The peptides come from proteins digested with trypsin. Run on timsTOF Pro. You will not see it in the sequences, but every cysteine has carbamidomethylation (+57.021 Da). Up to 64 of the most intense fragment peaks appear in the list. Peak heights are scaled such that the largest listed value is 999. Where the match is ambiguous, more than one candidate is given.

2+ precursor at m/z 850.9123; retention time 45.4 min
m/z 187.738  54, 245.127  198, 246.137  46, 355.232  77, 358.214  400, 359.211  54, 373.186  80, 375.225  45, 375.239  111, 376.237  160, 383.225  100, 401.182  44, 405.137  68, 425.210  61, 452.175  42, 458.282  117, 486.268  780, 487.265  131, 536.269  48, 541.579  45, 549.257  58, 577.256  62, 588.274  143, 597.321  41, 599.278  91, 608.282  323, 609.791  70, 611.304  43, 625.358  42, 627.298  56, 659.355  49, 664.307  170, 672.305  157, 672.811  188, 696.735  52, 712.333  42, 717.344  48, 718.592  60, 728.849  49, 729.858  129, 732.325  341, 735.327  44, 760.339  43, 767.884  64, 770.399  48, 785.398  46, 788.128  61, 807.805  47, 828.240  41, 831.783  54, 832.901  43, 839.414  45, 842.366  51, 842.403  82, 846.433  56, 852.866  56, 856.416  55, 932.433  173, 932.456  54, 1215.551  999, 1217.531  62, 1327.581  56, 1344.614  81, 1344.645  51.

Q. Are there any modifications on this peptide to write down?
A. No.

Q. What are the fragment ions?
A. [(1215.551, "y11"), (486.268, "b4"), (358.214, "b3"), (732.325, "y6"), (608.282, "y11 2+"), (245.127, "b2"), (672.811, "y12 2+ isotope"), (672.305, "y12 2+"), (588.274, "y4"), (599.278, "y11-H2O 2+"), (842.403, "p-NH3 2+"), (355.232, "internal LLQ"), (425.210, "y3"), (856.416, "b8"), (932.456, "y8"), (728.849, "y13 2+"), (785.398, "y14 2+")]

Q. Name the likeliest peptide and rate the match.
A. {"MLLQPGESLGSYSYR": "almost certain"}